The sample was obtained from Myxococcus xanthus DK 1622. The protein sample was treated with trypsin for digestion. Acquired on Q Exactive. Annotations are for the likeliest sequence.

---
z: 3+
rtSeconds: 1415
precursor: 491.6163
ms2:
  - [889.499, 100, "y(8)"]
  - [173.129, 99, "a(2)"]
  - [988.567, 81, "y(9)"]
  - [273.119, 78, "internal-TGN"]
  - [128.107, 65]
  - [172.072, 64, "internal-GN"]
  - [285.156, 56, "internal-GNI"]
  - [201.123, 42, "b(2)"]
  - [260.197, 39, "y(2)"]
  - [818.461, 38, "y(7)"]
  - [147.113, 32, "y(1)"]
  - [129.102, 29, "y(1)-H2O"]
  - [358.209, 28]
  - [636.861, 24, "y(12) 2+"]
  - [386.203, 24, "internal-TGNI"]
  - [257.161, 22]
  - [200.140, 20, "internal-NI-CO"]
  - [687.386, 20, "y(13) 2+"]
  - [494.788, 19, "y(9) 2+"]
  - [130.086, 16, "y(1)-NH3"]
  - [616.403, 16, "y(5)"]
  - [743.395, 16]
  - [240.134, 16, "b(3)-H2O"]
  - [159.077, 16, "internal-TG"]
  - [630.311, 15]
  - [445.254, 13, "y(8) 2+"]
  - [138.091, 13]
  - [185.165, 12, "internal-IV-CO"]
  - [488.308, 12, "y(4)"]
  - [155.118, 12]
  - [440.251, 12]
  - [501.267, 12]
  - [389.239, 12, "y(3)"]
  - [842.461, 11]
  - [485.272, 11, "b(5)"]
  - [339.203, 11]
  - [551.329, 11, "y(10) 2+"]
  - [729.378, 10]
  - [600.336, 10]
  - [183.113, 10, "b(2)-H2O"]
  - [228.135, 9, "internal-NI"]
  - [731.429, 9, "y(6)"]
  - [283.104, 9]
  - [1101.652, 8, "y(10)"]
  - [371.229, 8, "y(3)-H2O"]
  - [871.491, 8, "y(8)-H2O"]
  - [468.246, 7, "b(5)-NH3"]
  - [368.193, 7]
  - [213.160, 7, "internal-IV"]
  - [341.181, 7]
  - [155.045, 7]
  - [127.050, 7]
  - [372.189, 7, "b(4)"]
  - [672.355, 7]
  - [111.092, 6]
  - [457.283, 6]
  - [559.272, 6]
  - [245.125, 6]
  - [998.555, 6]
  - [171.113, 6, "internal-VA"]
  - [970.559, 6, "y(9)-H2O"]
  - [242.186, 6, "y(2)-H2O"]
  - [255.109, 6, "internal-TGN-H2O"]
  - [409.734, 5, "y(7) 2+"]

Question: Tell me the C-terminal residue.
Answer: K = lysine.

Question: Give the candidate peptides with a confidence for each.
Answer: VTGNIVASDKVELK
How sure: 99%